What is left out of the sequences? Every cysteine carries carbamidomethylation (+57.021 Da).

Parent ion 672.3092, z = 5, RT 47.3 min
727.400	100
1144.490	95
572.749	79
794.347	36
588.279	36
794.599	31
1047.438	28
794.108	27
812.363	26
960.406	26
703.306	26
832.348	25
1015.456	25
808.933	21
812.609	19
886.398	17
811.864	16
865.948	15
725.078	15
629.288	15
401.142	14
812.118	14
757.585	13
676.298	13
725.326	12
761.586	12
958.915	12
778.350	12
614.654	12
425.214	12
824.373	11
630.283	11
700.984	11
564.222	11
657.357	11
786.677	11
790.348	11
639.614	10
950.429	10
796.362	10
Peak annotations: 425.214 is y3 | 588.279 is y4 | 703.306 is y5 | 832.348 is y6 | 960.406 is y7 | 1047.438 is y8 | 1144.490 is y9 | 572.749 is y9++ | 629.288 is y10++ | 676.298 is y17+++ | 786.677 is y20+++ | 824.373 is y21+++ | 886.398 is y22+++ | 700.984 is b18+++
Putative peptide: LAMEQQWLHGHPHM(+15.99)HGGHLPSQEDYYSR
Match confidence: 0.45
Also possible: LAM(+15.99)EQQWLHGHPHMHGGHLPSQEDYYSR (confidence 0.45)
The site of the modification is ambiguous.
Observed mass: 3356.510 Da

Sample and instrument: In terms of species, the sample is from Homo sapiens. Digest: trypsin. The technique used to fragment the peptides was HCD.